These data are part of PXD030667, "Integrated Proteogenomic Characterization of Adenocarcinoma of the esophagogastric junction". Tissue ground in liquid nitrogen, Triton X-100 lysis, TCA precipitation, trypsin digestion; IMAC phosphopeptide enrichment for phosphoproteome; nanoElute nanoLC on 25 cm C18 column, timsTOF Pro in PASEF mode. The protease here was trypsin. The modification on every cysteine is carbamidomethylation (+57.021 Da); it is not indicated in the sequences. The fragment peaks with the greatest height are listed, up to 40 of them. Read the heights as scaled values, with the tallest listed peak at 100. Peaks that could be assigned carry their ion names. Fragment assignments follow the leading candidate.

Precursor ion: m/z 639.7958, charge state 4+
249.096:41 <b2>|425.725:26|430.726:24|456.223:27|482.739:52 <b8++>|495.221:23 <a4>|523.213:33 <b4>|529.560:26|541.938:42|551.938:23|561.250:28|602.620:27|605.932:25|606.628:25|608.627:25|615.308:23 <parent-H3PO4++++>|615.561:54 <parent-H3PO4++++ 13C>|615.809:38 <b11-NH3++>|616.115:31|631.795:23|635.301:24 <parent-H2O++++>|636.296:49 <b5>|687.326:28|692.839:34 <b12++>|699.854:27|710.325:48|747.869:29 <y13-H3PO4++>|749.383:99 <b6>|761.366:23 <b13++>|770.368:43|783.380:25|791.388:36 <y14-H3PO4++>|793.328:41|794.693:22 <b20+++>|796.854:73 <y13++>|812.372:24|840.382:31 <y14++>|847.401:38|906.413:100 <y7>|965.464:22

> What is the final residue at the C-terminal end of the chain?
R = arginine.

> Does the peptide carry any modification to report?
Yes, this peptide carries cyclisation to pyroglutamate on the N-terminus and phosphorylation on S17.

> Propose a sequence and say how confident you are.
[-17.0265]-QHHHLLQSPVSHHEPES[+79.9663]PQLR
Estimated probability: 99%

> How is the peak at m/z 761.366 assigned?
The peak at m/z 761.366 is the ion b13++, which here means the first 13 residues (QHHHLLQSPVSHH), charge 2+.

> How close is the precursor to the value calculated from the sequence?
m/z calculated: 639.8028. Resulting error: -10.9 ppm.